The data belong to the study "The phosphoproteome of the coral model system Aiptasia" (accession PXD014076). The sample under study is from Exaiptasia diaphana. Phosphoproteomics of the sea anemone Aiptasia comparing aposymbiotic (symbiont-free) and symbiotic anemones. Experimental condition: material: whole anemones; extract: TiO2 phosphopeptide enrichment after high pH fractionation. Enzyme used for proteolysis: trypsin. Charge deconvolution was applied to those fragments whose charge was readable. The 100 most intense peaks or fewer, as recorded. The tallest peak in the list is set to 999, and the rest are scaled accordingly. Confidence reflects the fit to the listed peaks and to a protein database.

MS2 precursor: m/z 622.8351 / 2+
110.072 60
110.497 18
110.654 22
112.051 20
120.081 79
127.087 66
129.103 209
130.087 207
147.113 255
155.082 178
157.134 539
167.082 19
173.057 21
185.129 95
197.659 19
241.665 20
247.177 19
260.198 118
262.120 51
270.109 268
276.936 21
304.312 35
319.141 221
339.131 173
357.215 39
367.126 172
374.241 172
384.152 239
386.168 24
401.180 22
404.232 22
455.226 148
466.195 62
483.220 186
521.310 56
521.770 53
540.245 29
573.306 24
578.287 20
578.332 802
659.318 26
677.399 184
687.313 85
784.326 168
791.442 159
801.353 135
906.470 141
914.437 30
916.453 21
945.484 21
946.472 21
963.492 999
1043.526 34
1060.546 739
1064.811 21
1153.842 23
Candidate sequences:
1. AIPGDNVGFNIK (prob. 99%)
Elemental formula: C56H89N15O17; Calculated mass: 1243.6561 Da; Precursor mass error: -0.4 ppm; Intensity explained: 82%; Bonds covered: 10 of 11; Organism: Exaiptasia diaphana; Observed mass: 1243.656 Da; Specificity: one end was not made by the enzyme; Stretches of unproven order: A1-I2
Fragment assignments: y9 at 963.492; y5 at 578.332; y10 at 1060.546; a2 at 157.134; internal-PGD at 270.109; y1 at 147.113; internal-PGDN at 384.152; internal-GFN at 319.141; y1-H2O at 129.103; y1-NH3 at 130.087; internal-PGDNV at 483.220; y6 at 677.399; internal-PG at 155.082; y3 at 374.241; y7 at 791.442; y8 at 906.470; y2 at 260.198; b2 at 185.129; imm F at 120.081; internal-PG-CO at 127.087; y4 at 521.310; y10-H2O(2+) at 521.770; internal-FN at 262.120; y3-NH3 at 357.215; y10-NH3 at 1043.526; internal-PGDNVG at 540.245; internal-GDNV at 386.168; y9-H2O at 945.484; internal-GD at 173.057; y9-NH3 at 946.472